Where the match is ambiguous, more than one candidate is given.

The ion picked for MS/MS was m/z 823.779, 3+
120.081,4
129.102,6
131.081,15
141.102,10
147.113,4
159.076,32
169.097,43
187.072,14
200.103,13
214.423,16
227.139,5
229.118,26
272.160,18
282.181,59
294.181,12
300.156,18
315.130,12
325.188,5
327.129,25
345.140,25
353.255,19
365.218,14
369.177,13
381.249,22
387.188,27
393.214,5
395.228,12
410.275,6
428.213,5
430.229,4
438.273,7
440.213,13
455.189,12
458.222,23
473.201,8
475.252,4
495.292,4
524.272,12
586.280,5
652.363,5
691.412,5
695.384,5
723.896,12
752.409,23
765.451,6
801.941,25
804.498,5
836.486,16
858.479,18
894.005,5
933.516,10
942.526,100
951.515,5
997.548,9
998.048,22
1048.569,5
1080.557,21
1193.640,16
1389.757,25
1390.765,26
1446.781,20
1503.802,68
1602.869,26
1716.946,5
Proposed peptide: SAIDAQPALVGGPVLEDALKETFK
ID confidence: 99%
PTMs: none; Calculated mass: 2468.3163 Da; Intensity explained: 84%; Backbone bonds with an ion: 21 of 23; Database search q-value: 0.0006; Species: Stylophora pistillata; Neutral mass: 2468.315 Da
Ions assigned: 120.08: immonium F, 129.10: y(1)-H2O, 131.08: a(2), 141.10: internal PA-CO, 147.11: y(1), 159.08: b(2), 169.10: internal PA, 187.07: internal DA, 200.10: internal AQ, 229.12: internal ID, 272.16: b(3), 282.18: internal PAL, 294.18: y(2), 300.16: internal AID, 315.13: internal DAQ, 369.18: b(4)-H2O, 381.25: internal PALV, 387.19: b(4), 395.23: y(3), 428.21: internal IDAQ, 430.23: a(5), 438.27: internal PALVG, 440.21: b(5)-H2O, 458.22: b(5), 495.29: internal PALVGG, 524.27: y(4), 586.28: b(6), 652.36: y(5), 695.38: y(12)++, 723.90: y(13)++, 752.41: y(14)++, 765.45: y(6), 801.94: y(15)++, 836.49: y(7), 858.48: y(16)++, 894.01: y(17)++, 942.53: y(18)++, 951.52: y(8), 997.55: y(19)-H2O++, 998.05: y(19)-NH3++, 1080.56: b(12), 1193.64: y(10), 1389.76: b(15), 1390.77: b(15) isotope, 1446.78: y(13), 1503.80: y(14), 1602.87: y(15)

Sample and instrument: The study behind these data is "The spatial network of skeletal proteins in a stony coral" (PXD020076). Sample source (organism): Stylophora pistillata. Bleached skeletal powder cross-linked with BS3 (5 or 10 mM), decalcified in 0.5 M EDTA into soluble and insoluble fractions, SDS-PAGE stacked, in-gel trypsin digestion; C18 reversed-phase LC-MS/MS on Q Exactive HF, cross-link search. Sample conditions: material: skeleton (cleaned skeletal powder); treatment: BS3 cross-linking; extract: EDTA-soluble skeletal organic matrix. The peptides come from proteins digested with trypsin. Analysis was carried out on Q Exactive HF.